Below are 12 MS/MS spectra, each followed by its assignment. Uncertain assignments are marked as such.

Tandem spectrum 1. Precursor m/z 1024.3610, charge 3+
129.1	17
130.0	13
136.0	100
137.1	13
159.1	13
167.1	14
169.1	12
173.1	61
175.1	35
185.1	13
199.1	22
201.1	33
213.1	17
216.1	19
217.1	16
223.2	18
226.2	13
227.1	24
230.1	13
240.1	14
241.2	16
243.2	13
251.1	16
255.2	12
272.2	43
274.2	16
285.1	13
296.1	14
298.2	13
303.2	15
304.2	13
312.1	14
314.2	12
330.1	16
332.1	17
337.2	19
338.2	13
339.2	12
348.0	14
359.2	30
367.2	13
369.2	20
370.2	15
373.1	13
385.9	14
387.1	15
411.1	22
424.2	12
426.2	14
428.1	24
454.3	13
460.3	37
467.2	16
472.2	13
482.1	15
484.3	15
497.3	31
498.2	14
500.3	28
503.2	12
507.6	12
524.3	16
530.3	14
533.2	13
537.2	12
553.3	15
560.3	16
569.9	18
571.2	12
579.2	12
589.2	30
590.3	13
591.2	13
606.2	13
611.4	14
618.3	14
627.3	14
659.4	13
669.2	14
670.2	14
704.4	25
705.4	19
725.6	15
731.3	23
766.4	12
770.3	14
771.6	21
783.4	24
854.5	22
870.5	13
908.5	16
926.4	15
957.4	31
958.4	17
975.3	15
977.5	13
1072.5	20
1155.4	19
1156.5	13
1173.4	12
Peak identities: none
Best match: no peptide assigned
Observed mass: 3070.061 Da

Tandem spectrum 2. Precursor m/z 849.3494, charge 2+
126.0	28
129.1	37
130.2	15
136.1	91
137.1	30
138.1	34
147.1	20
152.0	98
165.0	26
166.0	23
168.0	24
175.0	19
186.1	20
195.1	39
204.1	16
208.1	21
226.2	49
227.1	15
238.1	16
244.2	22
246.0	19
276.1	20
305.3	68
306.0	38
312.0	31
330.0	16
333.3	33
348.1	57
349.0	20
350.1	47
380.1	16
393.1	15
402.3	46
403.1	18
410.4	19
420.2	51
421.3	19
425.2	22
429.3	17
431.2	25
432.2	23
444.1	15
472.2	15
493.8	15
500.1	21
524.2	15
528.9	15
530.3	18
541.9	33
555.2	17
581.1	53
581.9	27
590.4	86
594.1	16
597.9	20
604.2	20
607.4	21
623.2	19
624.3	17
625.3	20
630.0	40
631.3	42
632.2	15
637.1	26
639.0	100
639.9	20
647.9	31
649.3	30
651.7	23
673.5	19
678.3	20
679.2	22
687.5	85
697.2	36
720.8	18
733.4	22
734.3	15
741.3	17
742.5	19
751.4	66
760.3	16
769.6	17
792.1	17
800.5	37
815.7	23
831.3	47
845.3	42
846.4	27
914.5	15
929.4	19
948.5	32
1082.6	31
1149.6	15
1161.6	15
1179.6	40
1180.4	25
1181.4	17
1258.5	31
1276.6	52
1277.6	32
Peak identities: {"y1+": 175.0, "b2-H2O+": 208.1, "b2+": 226.2, "y2+": 246.0, "b3-H2O+": 305.3, "y3+": 333.3, "b4-H2O+ or y4-H3PO4+": 402.3, "b4+": 420.2, "b4+ 13C": 421.3, "y9++": 472.2, "y4+": 500.1, "y6-H3PO4+": 604.2, "parent-H3PO4++": 800.5, "y9-H3PO4+": 845.3}
Best match: KPPPPAS[Phospho]PGSSDS[Phospho]SAR (55%); alternatively KPPPPAS[Phospho]PGSSDSS[Phospho]AR (15%); alternatively KPPPPAS[Phospho]PGSS[Phospho]DSSAR (15%); alternatively KPPPPAS[Phospho]PGS[Phospho]SDSSAR (10%)
Positional isomers that this scan does not fully resolve.
Observed mass: 1696.684 Da

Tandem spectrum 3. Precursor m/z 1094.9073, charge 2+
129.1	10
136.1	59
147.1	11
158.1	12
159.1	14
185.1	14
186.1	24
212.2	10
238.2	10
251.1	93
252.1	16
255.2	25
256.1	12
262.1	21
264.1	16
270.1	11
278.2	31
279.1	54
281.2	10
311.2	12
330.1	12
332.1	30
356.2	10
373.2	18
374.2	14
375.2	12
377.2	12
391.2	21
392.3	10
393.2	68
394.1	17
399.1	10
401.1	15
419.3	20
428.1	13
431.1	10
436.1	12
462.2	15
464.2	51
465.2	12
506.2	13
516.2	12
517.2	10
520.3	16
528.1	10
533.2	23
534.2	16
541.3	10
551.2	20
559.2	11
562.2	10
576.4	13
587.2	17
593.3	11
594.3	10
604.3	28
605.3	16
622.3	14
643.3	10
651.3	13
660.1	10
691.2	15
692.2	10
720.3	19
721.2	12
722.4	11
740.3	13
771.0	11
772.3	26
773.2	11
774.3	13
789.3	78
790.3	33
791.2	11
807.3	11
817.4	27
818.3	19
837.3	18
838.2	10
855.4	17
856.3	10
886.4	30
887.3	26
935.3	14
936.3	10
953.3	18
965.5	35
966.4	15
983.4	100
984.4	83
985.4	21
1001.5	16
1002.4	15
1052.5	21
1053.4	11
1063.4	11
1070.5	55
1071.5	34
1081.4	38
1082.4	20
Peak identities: {"y1-H2O+": 129.1, "imm. Y": 136.1, "y1+": 147.1, "a2+": 251.1, "y2+": 262.1, "b2+": 279.1, "y3+": 391.2, "b3+": 393.2, "b3+ 13C": 394.1, "a4+": 436.1, "b4+": 464.2, "b4+ 13C": 465.2, "y4+": 520.3, "b5-H2O+": 533.2, "b5+": 551.2, "b6-H2O+": 604.3, "b6+": 622.3, "y5+": 651.3, "b7-H2O+": 691.2, "y6-H3PO4+": 720.3, "y7-H3PO4+": 807.3, "y9-H3PO4+": 1001.5}
Best match: DYNASASTIS[Phospho]PPSS[Phospho]MEEDK (75%); alternatively DYNASASTIS[Phospho]PPS[Phospho]SMEEDK (10%); alternatively DYNASAST[Phospho]ISPPSS[Phospho]MEEDK (5%); alternatively DYNASAS[Phospho]TISPPSS[Phospho]MEEDK (5%)
Positional isomers that this scan does not fully resolve.
Observed mass: 2187.800 Da

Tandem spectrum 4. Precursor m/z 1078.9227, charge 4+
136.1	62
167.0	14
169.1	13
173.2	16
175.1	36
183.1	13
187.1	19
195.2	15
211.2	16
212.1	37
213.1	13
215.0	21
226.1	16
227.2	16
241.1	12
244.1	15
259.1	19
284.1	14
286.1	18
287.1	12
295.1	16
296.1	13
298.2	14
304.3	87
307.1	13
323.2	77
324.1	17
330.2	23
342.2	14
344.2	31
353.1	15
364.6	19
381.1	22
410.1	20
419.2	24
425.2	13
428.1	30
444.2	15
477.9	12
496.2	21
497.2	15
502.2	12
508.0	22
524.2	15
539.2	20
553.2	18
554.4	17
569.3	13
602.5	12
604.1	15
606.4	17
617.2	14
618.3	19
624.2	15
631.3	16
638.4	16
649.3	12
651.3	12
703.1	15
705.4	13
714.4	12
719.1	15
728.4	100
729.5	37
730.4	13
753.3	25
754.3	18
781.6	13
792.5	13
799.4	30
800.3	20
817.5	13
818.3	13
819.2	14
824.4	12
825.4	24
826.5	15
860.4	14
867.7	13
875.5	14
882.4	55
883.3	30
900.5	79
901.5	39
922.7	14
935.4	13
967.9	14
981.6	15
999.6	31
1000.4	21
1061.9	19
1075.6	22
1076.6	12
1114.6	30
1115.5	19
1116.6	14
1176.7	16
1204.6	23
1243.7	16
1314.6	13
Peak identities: none
Best match: none found
Observed mass: 4311.662 Da

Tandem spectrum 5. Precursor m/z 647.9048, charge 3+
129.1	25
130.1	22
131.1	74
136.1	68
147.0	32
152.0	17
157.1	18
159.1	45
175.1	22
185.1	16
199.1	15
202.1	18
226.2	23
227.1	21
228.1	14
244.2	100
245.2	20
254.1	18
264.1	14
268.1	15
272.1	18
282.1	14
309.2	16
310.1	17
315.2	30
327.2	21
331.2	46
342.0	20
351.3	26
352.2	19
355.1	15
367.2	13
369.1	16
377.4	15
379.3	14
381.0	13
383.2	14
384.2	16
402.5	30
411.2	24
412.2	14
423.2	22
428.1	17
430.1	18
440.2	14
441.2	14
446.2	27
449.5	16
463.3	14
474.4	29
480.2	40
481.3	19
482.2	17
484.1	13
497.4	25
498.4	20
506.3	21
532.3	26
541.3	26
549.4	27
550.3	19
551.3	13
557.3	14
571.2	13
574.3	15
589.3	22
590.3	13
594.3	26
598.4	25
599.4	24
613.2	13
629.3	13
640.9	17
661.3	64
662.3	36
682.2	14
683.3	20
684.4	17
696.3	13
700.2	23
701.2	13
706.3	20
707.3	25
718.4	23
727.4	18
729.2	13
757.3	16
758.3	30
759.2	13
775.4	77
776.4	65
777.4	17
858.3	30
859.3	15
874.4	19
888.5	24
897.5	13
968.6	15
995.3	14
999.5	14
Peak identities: {"y1-H2O+": 129.1, "a2+": 131.1, "y1+": 147.0, "b2+": 159.1, "y2+": 244.2, "b6++ or b4-H3PO4+": 315.2, "y3+": 331.2, "b5-H3PO4+": 430.1, "y4+": 446.2, "b8++": 463.3, "y5-NH3+": 557.3, "y5+": 574.3, "y6+": 661.3, "y6+ 13C": 662.3, "y7-H2O+ or b14-H3PO4++": 757.3, "y7-NH3+": 758.3, "y7-NH3+ 13C": 759.2, "y7+": 775.4, "y8+": 888.5}
Best match: SAS[Phospho]SDTS[Phospho]EELNSQDSPK (20%); alternatively SASS[Phospho]DTS[Phospho]EELNSQDSPK (20%); alternatively SAS[Phospho]SDT[Phospho]SEELNSQDSPK (20%); alternatively SASS[Phospho]DT[Phospho]SEELNSQDSPK (15%)
Positional isomers that this scan does not fully resolve.
Observed mass: 1940.693 Da

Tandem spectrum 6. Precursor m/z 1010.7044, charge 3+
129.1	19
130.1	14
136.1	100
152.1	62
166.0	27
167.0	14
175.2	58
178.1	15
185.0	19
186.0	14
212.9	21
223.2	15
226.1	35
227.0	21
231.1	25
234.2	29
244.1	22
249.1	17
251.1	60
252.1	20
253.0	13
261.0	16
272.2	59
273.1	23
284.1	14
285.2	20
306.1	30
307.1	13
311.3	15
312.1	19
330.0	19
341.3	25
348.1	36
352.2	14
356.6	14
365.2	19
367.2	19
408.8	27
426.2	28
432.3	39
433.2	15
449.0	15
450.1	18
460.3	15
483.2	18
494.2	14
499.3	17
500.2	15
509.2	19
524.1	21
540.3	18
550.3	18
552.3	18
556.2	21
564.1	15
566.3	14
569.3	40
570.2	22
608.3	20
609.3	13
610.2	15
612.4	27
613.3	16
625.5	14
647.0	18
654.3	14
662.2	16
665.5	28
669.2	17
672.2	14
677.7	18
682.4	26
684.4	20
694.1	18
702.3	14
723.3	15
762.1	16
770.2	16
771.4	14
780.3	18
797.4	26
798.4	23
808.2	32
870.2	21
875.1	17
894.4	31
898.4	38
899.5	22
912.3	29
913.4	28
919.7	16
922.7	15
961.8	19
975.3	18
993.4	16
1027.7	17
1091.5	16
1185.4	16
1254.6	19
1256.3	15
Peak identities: none
Best match: no confident match
Observed mass: 3029.091 Da

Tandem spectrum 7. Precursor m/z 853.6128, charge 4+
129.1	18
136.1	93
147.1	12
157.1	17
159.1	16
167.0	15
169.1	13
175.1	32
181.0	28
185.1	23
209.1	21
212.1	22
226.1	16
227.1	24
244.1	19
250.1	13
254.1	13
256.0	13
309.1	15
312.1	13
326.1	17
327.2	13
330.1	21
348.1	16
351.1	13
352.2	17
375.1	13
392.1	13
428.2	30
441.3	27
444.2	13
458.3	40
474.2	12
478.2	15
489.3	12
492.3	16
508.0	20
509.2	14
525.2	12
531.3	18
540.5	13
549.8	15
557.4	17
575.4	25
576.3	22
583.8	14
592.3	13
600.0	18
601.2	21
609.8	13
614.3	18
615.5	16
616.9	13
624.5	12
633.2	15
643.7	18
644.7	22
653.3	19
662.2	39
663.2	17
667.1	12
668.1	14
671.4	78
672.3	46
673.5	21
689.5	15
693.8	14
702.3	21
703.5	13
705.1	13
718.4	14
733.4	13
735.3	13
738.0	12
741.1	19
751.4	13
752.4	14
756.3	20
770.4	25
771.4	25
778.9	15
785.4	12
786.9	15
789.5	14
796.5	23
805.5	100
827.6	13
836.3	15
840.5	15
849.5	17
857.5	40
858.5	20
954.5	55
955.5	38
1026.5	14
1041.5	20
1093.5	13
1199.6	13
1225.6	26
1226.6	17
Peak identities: {"y1-H2O+": 157.1, "y1+": 175.1, "y3+": 458.3, "b5+": 492.3, "y4+": 557.4, "y5+": 614.3, "y6-H2O+": 653.3, "y13++": 662.2, "y6+": 671.4, "y7+": 770.4, "y8+ or b16-H3PO4++": 857.5, "y9+": 954.5, "y9+ 13C": 955.5, "y10+": 1041.5, "b20-H3PO4++": 1093.5, "y12+": 1225.6, "y12+ 13C": 1226.6}
Best match: GTPVHT[Phospho]PKES[Phospho]PAGT[Phospho]PNPT[Phospho]PPSSPSVGGVPWR (85%)
Bonds covered: 11 of 30
Observed mass: 3410.422 Da

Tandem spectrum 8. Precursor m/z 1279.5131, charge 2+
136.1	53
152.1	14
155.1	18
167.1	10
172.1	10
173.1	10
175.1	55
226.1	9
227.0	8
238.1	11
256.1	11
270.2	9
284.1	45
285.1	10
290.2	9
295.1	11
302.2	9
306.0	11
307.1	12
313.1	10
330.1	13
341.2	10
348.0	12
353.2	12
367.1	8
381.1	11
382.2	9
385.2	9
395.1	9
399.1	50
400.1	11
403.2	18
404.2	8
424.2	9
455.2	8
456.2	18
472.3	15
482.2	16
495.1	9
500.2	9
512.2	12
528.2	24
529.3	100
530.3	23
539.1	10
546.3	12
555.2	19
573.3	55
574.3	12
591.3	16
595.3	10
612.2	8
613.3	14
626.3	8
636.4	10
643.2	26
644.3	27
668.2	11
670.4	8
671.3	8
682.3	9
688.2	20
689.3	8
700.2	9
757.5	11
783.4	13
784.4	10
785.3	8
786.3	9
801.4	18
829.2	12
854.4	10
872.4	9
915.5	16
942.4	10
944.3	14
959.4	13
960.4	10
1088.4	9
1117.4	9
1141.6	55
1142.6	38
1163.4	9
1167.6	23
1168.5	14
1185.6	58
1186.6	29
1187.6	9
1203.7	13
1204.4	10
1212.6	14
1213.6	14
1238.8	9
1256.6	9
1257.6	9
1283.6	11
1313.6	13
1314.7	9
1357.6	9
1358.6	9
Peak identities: none
Best match: not identified
Observed mass: 2557.012 Da

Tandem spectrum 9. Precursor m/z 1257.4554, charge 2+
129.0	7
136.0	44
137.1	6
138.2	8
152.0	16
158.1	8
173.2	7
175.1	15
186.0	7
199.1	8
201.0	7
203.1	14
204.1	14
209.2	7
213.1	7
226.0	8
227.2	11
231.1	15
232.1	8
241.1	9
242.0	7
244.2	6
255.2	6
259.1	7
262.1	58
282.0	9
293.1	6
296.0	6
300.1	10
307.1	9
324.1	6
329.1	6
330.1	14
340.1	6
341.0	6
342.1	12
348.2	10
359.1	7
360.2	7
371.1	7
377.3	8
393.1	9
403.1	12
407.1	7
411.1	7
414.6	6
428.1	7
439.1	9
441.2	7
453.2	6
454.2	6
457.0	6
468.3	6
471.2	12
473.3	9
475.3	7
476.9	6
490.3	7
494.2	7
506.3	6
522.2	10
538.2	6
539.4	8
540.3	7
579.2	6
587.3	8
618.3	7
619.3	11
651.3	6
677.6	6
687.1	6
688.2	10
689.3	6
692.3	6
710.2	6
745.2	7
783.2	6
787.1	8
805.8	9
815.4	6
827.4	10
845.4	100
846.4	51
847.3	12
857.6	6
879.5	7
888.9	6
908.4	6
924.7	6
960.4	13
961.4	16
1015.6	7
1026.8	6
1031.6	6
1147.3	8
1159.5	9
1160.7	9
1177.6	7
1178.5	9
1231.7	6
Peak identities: {"y1-NH3+": 158.1, "y1+": 175.1, "a2+": 203.1, "b2-H2O+": 213.1, "b2+": 231.1, "y2-H2O+": 244.2, "y2+": 262.1, "b3-H2O+": 342.1, "y3-H2O+": 359.1, "b4-H2O+": 471.2, "y4-NH3+": 473.3, "y4+": 490.3, "y5+": 619.3, "b6-H2O+": 687.1, "b6-NH3+": 688.2, "b6-NH3+ 13C": 689.3, "y14-H3PO4++": 805.8, "y7-H2O+": 827.4, "y7+": 845.4, "y7+ 13C": 846.4, "y8+": 960.4}
Best match: TEEESETES[Phospho]EGS[Phospho]VDPEELDSR (65%); alternatively TEEESET[Phospho]ESEGS[Phospho]VDPEELDSR (10%); alternatively TEEES[Phospho]ETESEGS[Phospho]VDPEELDSR (10%); alternatively TEEES[Phospho]ETES[Phospho]EGSVDPEELDSR (5%)
Positional isomers that this scan does not fully resolve.
Observed mass: 2512.896 Da

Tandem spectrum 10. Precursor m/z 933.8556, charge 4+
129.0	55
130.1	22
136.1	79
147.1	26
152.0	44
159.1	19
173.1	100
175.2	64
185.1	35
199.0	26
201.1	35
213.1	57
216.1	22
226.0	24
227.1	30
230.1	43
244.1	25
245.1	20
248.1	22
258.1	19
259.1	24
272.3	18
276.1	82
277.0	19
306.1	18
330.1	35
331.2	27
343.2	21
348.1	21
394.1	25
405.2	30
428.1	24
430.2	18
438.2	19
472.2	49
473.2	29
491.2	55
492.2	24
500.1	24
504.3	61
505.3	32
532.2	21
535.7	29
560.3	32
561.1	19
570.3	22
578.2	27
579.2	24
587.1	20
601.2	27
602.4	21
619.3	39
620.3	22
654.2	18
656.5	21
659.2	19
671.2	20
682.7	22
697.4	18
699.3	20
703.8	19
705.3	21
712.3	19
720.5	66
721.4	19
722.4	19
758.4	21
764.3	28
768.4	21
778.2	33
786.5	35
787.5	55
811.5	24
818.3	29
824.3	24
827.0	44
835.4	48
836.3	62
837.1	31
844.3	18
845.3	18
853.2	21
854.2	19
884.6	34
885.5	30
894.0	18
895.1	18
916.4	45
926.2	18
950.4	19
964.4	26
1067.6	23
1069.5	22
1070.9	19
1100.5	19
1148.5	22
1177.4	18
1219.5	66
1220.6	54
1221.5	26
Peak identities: none
Best match: no peptide assigned
Observed mass: 3731.393 Da

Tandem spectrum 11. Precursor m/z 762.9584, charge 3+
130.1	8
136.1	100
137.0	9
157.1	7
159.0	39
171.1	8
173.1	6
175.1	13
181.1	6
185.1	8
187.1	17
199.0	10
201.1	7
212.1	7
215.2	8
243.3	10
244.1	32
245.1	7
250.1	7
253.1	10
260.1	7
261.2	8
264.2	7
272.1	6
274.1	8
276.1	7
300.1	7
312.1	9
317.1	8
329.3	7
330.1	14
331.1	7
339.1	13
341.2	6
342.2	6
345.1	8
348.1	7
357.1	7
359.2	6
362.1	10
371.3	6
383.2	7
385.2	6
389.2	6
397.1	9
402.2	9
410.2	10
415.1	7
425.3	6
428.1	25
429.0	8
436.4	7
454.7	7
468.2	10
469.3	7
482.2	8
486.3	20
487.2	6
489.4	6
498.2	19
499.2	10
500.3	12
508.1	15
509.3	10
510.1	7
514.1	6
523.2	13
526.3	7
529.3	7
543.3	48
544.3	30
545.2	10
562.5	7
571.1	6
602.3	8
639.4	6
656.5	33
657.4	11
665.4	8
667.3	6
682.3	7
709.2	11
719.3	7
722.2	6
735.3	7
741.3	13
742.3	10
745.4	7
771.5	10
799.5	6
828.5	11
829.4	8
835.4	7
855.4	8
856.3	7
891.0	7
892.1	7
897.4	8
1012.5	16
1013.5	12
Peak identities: {"y1-H2O+": 157.1, "a2+": 159.0, "y1+": 175.1, "b2+": 187.1, "y4++": 244.1, "b3+": 274.1, "y2+": 276.1, "b4-H3PO4+": 357.1, "y3+": 389.2, "y4+": 486.3, "y4+ 13C": 487.2, "y9++": 498.2, "y5-NH3+": 526.3, "y5+": 543.3, "y6-NH3+": 639.4, "y6+": 656.5, "y6+ 13C": 657.4, "b6+": 719.3, "y7+": 771.5, "y8+": 828.5, "y9-H3PO4+": 897.4, "y10-H3PO4+": 1012.5, "y10-H3PO4+ 13C": 1013.5}
Best match: SVST[Phospho]PS[Phospho]DAGSQDS[Phospho]GDLGPLTR (50%); alternatively SVST[Phospho]PSDAGS[Phospho]QDS[Phospho]GDLGPLTR (30%); alternatively SVSTPS[Phospho]DAGS[Phospho]QDS[Phospho]GDLGPLTR (5%)
Positional isomers that this scan does not fully resolve.
Observed mass: 2285.853 Da

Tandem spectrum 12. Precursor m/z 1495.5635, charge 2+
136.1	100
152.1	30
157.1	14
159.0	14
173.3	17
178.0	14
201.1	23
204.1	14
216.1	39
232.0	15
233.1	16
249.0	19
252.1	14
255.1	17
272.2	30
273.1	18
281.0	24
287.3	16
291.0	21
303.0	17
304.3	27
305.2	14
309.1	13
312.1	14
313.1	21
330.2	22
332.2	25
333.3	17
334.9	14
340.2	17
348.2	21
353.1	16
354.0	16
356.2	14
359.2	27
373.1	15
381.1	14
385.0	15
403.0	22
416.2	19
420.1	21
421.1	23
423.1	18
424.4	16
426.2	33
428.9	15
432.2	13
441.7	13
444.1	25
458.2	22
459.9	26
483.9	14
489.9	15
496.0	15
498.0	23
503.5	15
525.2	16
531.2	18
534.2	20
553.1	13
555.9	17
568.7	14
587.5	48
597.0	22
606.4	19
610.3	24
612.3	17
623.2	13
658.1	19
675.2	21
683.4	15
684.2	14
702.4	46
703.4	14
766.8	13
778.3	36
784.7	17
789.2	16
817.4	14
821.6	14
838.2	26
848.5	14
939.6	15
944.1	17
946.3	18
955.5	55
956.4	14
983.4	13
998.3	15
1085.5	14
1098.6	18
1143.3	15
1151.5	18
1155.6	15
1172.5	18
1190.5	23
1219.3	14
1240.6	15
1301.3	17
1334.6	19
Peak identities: none
Best match: unidentified
Observed mass: 2989.112 Da

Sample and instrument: Sampled organism(s): Mus musculus. Data were collected on Orbitrap Fusion Lumos. The fragment scans are low resolution (about ±0.5 m/z).